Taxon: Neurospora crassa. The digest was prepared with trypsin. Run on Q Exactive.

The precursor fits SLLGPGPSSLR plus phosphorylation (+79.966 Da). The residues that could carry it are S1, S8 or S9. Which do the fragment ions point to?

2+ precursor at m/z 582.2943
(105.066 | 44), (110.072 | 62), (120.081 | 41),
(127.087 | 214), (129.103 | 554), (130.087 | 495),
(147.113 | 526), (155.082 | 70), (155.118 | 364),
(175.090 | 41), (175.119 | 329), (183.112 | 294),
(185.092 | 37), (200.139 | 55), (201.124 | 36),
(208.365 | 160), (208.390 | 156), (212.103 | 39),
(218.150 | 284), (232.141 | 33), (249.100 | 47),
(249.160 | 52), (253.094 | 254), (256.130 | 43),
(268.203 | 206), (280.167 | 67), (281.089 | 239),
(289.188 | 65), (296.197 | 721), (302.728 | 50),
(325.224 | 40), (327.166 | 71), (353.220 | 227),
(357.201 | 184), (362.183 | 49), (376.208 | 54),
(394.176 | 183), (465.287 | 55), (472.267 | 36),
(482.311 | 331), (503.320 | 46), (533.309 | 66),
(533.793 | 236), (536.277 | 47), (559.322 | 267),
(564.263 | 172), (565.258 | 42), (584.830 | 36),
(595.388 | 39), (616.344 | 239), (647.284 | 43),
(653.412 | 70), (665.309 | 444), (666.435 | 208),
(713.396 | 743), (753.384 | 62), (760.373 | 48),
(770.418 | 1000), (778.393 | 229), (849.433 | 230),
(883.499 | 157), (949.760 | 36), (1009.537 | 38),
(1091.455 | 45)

So it is S1: S(ph)LLGPGPSSLR. y5 at 559.322, y7 at 713.396 and y8 at 770.418: consistent with S1, not with S8. For y5 at 559.322, y7 at 713.396 and y8 at 770.418, S1 gives a match and placement on S9 gives none.

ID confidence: high
What each peak is: internal GP-CO 127.087; internal GP 155.082; y1 175.119; b2-H3PO4 183.112; internal PS 185.092; internal SL 201.124; internal GPG 212.103; a2 253.094; y5^2 280.167; b2 281.089; b3-H3PO4 296.197; b4-H3PO4 353.220; y7^2 357.201; b3 394.176; precursor-H3PO4^2 533.309; y5 559.322; y6 616.344; y7 713.396; y8-NH3 753.384; y8 770.418; y9 883.499